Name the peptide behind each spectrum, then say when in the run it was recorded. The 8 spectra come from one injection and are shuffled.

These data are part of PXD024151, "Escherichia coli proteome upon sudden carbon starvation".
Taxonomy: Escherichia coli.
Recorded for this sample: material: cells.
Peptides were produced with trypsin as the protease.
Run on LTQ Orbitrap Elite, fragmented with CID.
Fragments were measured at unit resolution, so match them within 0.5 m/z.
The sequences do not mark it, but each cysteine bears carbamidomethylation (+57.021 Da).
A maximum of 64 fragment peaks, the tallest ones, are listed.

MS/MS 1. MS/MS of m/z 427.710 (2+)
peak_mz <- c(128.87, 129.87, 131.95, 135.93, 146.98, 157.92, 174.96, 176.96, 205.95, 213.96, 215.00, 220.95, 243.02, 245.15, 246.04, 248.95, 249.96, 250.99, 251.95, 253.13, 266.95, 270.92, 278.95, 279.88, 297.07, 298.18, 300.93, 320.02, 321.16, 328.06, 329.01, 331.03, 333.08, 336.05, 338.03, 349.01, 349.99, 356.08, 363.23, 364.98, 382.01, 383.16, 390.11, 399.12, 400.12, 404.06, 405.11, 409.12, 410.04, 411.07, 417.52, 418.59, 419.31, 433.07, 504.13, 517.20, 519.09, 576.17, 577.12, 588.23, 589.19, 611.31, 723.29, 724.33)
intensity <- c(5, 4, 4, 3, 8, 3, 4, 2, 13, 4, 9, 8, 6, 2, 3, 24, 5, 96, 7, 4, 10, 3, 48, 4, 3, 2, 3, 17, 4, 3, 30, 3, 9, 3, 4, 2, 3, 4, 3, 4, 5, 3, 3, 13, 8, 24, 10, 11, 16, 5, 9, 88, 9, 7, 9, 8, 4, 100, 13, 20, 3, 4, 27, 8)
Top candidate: MFGEATAK
Confidence: good
Assignments: 576.17 is y(6), 250.99 is a(2), 418.59 is prec-H2O^2, 278.95 is b(2), 723.29 is y(7), 577.12 is y(6) iso1, 146.98 is y(1), 724.33 is y(7) iso1, 390.11 is y(4), 336.05 is b(3)
tR = 36.3 min

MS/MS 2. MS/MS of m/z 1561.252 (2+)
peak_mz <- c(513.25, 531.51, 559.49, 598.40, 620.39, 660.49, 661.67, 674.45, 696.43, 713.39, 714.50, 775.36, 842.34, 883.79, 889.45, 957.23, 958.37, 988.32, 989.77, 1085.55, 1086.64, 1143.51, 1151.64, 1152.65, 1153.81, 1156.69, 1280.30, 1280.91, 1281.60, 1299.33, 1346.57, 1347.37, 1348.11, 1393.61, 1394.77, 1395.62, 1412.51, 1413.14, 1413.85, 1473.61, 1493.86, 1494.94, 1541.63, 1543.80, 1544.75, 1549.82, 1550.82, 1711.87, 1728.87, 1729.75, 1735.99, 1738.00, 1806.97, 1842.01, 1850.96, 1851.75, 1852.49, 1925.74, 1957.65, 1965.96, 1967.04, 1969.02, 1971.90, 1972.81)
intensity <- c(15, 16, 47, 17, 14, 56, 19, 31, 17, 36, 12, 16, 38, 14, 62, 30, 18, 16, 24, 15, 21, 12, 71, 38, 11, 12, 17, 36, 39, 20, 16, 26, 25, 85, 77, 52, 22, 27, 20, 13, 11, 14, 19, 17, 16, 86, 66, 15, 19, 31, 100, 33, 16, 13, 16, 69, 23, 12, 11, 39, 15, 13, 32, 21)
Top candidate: ANIMPGEPGFAADDSVGVLEYVNDEGVTVR
Confidence: firm
Assignments: 1735.99 is y(16), 1549.82 is y(14), 1393.61 is y(12), 1394.77 is y(12) iso1, 1151.64 is y(10), 1550.82 is y(14) iso1, 889.45 is y(8), 660.49 is y(6), 1965.96 is y(18), 1152.65 is y(10) iso1, 713.39 is b(7), 1412.51 is y(27)^2, 1728.87 is b(18), 661.67 is y(6) iso1, 696.43 is b(7)-NH3, 531.51 is y(5), 775.36 is y(7), 1850.96 is y(17), 1711.87 is b(18)-NH3, 1085.55 is b(11), 1967.04 is y(18) iso1, 1842.01 is b(19), 1473.61 is b(15), 1156.69 is b(12), 714.50 is b(7) iso1
tR = 139.4 min

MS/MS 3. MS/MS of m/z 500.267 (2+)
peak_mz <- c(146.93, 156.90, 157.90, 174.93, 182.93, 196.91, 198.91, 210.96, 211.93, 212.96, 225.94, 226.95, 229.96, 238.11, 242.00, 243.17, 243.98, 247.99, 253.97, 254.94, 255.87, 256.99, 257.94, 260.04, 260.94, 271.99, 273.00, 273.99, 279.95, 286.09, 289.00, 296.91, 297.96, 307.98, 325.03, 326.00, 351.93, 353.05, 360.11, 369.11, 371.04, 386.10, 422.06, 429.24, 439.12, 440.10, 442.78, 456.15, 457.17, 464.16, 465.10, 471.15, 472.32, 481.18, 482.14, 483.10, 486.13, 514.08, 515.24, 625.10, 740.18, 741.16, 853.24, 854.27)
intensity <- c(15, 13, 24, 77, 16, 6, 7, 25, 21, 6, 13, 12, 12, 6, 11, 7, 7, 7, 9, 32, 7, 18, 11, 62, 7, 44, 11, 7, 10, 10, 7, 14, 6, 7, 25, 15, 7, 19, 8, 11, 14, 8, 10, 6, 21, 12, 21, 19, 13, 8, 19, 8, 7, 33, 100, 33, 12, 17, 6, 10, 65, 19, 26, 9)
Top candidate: DRQNPEIK
Confidence: good
Assignments: 740.18 is b(6), 260.04 is y(2), 271.99 is b(2), 254.94 is b(2)-NH3, 853.24 is b(7), 442.78 is y(7)^2, 741.16 is b(6) iso1, 514.08 is b(4), 146.93 is y(1), 486.13 is y(4), 242.00 is y(2)-H2O, 854.27 is b(7) iso1, 253.97 is b(2)-H2O, 243.98 is a(2), 515.24 is b(4) iso1
tR = 10.4 min

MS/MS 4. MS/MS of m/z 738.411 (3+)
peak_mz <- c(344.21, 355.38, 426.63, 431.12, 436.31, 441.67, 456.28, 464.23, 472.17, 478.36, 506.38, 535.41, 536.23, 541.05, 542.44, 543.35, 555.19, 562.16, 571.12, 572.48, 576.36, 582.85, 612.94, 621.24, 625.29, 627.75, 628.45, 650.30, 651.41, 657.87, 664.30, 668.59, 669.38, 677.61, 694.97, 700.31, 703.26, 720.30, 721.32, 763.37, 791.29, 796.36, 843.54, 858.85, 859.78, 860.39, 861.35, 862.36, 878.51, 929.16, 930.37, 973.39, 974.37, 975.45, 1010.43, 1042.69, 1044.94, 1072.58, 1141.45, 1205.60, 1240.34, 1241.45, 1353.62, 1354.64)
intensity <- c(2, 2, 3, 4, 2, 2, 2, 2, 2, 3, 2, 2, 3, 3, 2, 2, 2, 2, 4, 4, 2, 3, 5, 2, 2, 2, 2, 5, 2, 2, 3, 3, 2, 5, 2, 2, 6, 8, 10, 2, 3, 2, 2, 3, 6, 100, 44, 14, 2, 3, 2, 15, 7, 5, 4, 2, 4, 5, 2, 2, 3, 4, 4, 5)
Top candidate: VLVNDKGGNLMVLPLDQM(ox)LK
Confidence: firm
Assignments: 860.39 is y(7), 861.35 is y(7) iso1, 973.39 is y(8), 974.37 is y(8) iso1, 1072.58 is y(9), 1010.43 is b(10), 1353.62 is b(13), 571.12 is b(11)^2, 1141.45 is b(11)
tR = 120.5 min

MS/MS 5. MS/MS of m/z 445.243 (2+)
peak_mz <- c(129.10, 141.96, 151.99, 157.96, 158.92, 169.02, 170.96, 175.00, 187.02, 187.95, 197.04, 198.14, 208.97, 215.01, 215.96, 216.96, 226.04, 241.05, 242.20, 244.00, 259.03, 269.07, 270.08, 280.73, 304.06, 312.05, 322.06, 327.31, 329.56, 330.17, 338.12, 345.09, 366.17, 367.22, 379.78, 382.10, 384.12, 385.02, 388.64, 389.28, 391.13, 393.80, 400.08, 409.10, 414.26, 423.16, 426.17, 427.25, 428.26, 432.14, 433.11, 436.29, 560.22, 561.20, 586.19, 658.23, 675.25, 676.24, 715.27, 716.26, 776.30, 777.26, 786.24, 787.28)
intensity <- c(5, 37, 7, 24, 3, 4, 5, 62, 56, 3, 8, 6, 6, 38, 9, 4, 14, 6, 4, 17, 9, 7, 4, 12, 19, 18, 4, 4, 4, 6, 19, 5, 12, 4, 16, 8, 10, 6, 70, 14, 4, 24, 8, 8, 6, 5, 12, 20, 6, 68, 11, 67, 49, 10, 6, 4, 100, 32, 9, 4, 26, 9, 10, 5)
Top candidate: ITDKQER
Confidence: firm
Assignments: 675.25 is y(5), 388.64 is y(6)^2, 432.14 is y(3), 436.29 is prec-H2O^2, 175.00 is y(1), 187.02 is a(2), 560.22 is y(4), 215.01 is b(2), 676.24 is y(5) iso1, 776.30 is y(6), 157.96 is y(1)-NH3, 338.12 is y(5)^2, 304.06 is y(2), 312.05 is b(3)-H2O, 379.78 is y(6)-H2O^2, 280.73 is y(4)^2, 433.11 is y(3) iso1, 561.20 is y(4) iso1, 715.27 is b(6), 777.26 is y(6) iso1, 197.04 is b(2)-H2O, 330.17 is b(3), 586.19 is b(5), 658.23 is y(5)-NH3, 716.26 is b(6) iso1
tR = 7.2 min

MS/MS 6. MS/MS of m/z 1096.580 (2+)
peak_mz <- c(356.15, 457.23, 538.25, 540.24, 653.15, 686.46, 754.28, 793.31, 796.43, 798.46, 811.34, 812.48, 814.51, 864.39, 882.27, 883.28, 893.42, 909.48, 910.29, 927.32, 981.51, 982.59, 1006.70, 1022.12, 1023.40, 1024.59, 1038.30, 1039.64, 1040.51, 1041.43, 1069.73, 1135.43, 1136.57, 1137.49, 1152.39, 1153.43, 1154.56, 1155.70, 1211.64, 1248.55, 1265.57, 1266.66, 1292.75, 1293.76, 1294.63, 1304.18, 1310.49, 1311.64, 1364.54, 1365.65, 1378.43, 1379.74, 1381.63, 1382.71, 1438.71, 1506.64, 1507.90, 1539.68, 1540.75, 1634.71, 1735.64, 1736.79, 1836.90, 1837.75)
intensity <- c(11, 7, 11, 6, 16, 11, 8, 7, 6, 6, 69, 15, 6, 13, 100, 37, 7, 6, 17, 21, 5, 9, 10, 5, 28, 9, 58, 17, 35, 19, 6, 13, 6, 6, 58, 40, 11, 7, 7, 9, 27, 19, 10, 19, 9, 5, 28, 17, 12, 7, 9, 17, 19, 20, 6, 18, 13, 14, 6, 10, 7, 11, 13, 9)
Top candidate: NQLTTQQLINGVAGTDFMLK
Confidence: firm
Assignments: 882.27 is y(8), 811.34 is y(7), 1038.30 is y(10), 1152.39 is y(11), 1153.43 is y(11) iso1, 883.28 is y(8) iso1, 1040.51 is b(9), 1310.49 is b(12), 1023.40 is b(9)-NH3, 1265.57 is y(12), 927.32 is b(8), 1382.71 is b(13) iso1, 1041.43 is b(9) iso1, 1266.66 is y(12) iso1, 1381.63 is b(13), 1506.64 is y(14), 1039.64 is y(19)^2, 1311.64 is b(12) iso1, 910.29 is b(8)-NH3, 653.15 is y(5), 812.48 is y(7) iso1, 1539.68 is b(15), 1135.43 is y(11)-NH3, 1836.90 is y(17), 1364.54 is b(13)-NH3, 356.15 is b(3), 538.25 is y(4), 1634.71 is y(15), 1837.75 is y(17) iso1, 1248.55 is y(12)-NH3, 1024.59 is b(9)-NH3 iso1, 754.28 is y(6), 1365.65 is b(13)-NH3 iso1, 1211.64 is b(11), 1735.64 is y(16), 793.31 is y(7)-H2O, 457.23 is b(4), 540.24 is b(5)-H2O, 909.48 is b(8)-H2O, 1438.71 is b(14), 1540.75 is b(15) iso1, 796.43 is b(7)-H2O, 981.51 is y(9)
tR = 139.4 min

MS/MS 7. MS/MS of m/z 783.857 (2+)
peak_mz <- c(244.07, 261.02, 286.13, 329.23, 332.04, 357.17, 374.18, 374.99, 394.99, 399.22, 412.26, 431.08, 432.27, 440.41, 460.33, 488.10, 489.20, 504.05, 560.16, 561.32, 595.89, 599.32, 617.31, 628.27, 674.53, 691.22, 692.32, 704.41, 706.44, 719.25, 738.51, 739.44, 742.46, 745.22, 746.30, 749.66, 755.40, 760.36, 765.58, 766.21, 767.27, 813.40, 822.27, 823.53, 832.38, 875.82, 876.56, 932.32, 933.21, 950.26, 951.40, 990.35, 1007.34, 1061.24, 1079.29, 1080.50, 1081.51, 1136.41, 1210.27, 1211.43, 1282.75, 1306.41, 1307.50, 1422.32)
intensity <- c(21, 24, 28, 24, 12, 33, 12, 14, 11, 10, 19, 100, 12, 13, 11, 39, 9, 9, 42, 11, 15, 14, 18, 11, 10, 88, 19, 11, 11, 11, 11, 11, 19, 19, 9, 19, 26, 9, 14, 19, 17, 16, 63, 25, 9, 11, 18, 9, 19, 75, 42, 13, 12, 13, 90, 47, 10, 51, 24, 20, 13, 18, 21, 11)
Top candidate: IGDAMEQMMEGLNK
Confidence: firm
Assignments: 431.08 is y(4), 1079.29 is y(9), 691.22 is y(6), 950.26 is y(8), 822.27 is y(7), 1136.41 is b(10), 560.16 is y(5), 951.40 is y(8) iso1, 488.10 is b(5), 357.17 is b(4), 286.13 is b(3), 261.02 is y(2), 1210.27 is y(10), 244.07 is y(2)-NH3, 1211.43 is y(10) iso1, 745.22 is b(7), 933.21 is y(8)-NH3, 692.32 is y(6) iso1, 1306.41 is b(12), 617.31 is b(6), 990.35 is b(9)-NH3, 374.18 is y(3), 432.27 is y(4) iso1, 1007.34 is b(9), 561.32 is y(5) iso1, 746.30 is b(7) iso1, 932.32 is y(8)-H2O, 489.20 is b(5) iso1
tR = 123.3 min

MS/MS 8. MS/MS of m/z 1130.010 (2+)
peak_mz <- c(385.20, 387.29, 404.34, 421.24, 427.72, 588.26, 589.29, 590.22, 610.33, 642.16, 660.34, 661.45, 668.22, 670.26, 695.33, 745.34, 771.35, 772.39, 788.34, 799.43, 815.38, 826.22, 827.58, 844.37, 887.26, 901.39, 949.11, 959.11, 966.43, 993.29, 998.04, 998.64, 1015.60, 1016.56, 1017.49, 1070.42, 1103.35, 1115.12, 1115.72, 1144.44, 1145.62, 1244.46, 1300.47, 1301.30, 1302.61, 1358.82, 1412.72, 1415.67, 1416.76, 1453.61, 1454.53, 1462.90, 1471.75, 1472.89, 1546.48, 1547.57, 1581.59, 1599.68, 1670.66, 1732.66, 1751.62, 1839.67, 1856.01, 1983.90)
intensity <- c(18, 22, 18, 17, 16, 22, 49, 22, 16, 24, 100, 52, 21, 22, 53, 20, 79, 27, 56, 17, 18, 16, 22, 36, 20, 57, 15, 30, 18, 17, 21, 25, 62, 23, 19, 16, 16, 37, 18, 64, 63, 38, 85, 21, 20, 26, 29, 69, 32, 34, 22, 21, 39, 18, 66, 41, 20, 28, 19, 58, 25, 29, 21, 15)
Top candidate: EYAYWMDGVENLQAGQQEK
Confidence: firm
Assignments: 660.34 is y(6), 1300.47 is y(12), 771.35 is y(7)-NH3, 1415.67 is y(13), 1546.48 is y(14), 1144.44 is y(10), 1015.60 is y(9), 1732.66 is y(15), 901.39 is y(8), 788.34 is y(7), 695.33 is b(5)-H2O, 661.45 is y(6) iso1, 589.29 is y(5), 1547.57 is y(14) iso1, 1471.75 is b(12), 1244.46 is b(10), 844.37 is b(6), 1453.61 is b(12)-H2O, 1416.76 is y(13) iso1, 959.11 is b(7), 1599.68 is b(13), 772.39 is y(7)-NH3 iso1, 1016.56 is y(9) iso1, 387.29 is y(3)-NH3, 590.22 is y(5) iso1, 1301.30 is y(12) iso1, 1581.59 is b(13)-H2O, 1670.66 is b(14), 404.34 is y(3), 1472.89 is b(12) iso1, 826.22 is b(6)-H2O, 1983.90 is b(17)
tR = 118.4 min